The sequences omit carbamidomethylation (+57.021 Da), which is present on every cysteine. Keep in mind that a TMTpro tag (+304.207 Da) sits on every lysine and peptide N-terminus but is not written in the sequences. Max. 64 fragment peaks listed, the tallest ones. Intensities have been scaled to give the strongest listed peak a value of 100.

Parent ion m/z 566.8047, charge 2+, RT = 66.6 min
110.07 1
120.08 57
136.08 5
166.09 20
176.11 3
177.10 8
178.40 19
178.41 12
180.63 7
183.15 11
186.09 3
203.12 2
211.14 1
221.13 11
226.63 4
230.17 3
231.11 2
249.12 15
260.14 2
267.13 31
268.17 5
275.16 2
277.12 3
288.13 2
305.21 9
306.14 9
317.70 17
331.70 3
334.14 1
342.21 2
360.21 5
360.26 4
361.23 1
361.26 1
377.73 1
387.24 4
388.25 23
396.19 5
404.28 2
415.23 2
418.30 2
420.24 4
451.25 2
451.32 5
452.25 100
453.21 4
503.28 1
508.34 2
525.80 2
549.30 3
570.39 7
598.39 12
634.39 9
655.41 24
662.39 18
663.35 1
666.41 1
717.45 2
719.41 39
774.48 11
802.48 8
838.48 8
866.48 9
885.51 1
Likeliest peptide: M[Oxidation]PLGFTF
ID confidence: secure
Close rivals: none
PTMs: oxidation on M1 | Cleavages seen: 6 of 6 | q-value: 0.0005 | Species: Homo sapiens | Measured neutral mass: 1131.595 Da | Termini: one end was not made by the enzyme | Stretches of unproven order: none
Labelled peaks: 120.08 [imm. F], 166.09 [y1], 183.15 [int. PL-CO], 211.14 [int. PL], 249.12 [y2-H2O], 267.13 [y2], 268.17 [int. PLG], 288.13 [int. GFT-H2O], 305.21 [whole tag], 306.14 [int. GFT], 396.19 [y3-H2O], 415.23 [int. PLGF], 452.25 [b1], 453.21 [y4-H2O], 549.30 [b2], 598.39 [b3-CH4SO], 634.39 [a3], 655.41 [b4-CH4SO], 662.39 [b3], 663.35 [y6-H2O], 719.41 [b4], 802.48 [b5-CH4SO], 838.48 [a5], 866.48 [b5]

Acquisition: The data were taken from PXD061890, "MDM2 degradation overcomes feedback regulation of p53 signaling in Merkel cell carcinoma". organism=Homo sapiens. Proteins were cut into peptides with trypsin. The instrument in this experiment was Orbitrap Fusion Lumos; ions were fragmented by HCD.